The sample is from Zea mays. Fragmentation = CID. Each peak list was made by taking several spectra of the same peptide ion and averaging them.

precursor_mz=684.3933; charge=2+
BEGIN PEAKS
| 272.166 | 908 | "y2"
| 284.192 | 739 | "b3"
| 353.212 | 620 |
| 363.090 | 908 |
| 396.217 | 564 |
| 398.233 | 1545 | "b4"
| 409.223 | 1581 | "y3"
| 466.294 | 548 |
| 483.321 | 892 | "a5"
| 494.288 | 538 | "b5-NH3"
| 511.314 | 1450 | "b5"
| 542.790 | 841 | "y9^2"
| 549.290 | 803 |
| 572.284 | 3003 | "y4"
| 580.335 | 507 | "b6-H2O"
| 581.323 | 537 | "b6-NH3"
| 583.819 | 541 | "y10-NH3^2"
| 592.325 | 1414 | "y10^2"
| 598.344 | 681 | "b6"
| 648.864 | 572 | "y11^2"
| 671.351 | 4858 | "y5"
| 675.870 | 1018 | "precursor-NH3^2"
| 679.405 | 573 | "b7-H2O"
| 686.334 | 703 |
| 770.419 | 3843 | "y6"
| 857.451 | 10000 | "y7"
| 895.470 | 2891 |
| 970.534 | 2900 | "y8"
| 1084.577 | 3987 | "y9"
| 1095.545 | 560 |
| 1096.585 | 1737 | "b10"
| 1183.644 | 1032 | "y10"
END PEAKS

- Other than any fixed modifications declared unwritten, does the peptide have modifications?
  No modifications to list.

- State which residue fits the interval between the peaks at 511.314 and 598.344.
  Delta = 87.030; match: serine (S) (residue mass 87.032).

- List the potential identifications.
  ALVNLSVVYHPR
Confidence in the match: 0.99